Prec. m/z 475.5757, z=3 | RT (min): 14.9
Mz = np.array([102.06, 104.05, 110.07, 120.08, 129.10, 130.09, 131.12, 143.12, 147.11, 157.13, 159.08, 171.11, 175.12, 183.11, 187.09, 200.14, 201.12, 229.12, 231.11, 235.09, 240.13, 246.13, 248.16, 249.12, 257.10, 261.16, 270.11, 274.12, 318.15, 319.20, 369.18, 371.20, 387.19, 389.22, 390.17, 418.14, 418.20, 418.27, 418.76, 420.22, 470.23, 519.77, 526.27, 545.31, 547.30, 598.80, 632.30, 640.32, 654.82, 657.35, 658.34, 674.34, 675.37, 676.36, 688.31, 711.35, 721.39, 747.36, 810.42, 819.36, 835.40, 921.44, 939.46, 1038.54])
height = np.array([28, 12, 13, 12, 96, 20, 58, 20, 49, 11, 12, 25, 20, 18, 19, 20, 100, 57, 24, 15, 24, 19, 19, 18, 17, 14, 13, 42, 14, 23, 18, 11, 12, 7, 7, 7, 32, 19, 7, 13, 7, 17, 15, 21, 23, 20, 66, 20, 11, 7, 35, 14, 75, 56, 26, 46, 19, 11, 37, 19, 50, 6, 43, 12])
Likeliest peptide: VEGTVEVANHQGGK
Probability correct: 99%
Mods: none
Explained intensity: 40%
Cleavages seen: 10 of 13
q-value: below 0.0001
Order not fixed by the main ion series: V1-E2, G3-T4
Identified fragments: y1 (147.11), y3 (261.16), y4 (389.22), y5 (526.27), y6 (640.32), y7 (711.35), y8 (810.42), y9 (939.46), y9^2 (470.23), y10 (1038.54), y10^2 (519.77), y12^2 (598.80), b2 (229.12), b4 (387.19), y1-H2O (129.10), y1-NH3 (130.09), y4-H2O (371.20), b4-H2O (369.18), a2 (201.12), Imm-E (102.06), Imm-H (110.07)

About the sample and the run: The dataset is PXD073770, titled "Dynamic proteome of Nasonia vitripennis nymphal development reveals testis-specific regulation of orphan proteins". The sample was prepared from Nasonia vitripennis. Cleavage enzyme: trypsin. Which instrument? Q Exactive HF.